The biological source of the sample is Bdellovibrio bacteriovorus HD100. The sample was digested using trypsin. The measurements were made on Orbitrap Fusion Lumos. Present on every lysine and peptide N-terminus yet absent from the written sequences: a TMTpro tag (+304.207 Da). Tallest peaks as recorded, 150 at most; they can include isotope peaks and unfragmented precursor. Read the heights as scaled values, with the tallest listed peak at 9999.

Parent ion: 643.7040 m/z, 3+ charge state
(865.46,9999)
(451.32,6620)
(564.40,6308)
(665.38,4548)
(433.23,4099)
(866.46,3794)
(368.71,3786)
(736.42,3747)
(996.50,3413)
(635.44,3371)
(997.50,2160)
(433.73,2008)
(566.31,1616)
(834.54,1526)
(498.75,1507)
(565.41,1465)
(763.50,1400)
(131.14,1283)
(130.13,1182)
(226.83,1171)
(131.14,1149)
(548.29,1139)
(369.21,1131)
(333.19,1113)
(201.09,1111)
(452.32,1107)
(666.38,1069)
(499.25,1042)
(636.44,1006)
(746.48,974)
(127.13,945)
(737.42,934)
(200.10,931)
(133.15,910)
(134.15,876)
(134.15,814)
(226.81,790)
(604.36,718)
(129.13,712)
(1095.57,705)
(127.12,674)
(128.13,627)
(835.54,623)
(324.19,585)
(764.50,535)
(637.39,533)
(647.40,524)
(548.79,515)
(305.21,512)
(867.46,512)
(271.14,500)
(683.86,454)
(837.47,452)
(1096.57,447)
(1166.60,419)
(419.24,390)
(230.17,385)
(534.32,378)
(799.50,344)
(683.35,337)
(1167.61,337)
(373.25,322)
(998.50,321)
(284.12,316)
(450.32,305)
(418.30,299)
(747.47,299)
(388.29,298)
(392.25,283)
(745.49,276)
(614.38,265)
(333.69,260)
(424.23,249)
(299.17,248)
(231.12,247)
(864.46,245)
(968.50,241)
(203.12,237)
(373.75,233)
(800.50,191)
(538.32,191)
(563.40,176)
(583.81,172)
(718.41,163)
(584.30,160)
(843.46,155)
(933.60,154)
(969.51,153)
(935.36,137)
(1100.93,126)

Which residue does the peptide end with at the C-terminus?
The residue is lysine (K).

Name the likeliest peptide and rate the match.
#1 SSSVAEMVAQALK (confidence 0.99)

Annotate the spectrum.
y1 451.32
y2 564.40
y3 635.44
y4 763.50
y5 834.54
y6 933.60
b1 392.25
b3 566.31
b4 665.38
b5 736.42
b6 865.46
b7 996.50
b8 1095.57
b9 1166.60
y4-H2O 745.49
y4-NH3 746.48
b5-H2O 718.41
a3 538.32
a4 637.39
a6 837.47
a7 968.50
internal-AQ 200.10
internal-AE 201.09
internal-MV-CO 203.12
internal-MV 231.12
internal-AQA 271.14
internal-VAQ 299.17
cleaved tag 305.21
tag reporter 127.12
tag reporter 127.13
tag reporter 128.13
tag reporter 129.13
tag reporter 130.13
tag reporter 131.14
tag reporter 131.14
tag reporter 133.15
tag reporter 134.15
tag reporter 134.15
y1 isotope 452.32
y2 isotope 565.41
y3 isotope 636.44
b4 isotope 666.38
b5 isotope 737.42
y4-NH3 isotope 747.47
y4 isotope 764.50
y5 isotope 835.54
b6 isotope 866.46
b6 2nd isotope 867.46
a7 isotope 969.51
b7 isotope 997.50
b7 2nd isotope 998.50
b8 isotope 1096.57
b9 isotope 1167.61

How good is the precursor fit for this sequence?
Theory gives m/z 643.7039; the error is then +0.2 ppm.

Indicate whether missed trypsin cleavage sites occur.
None.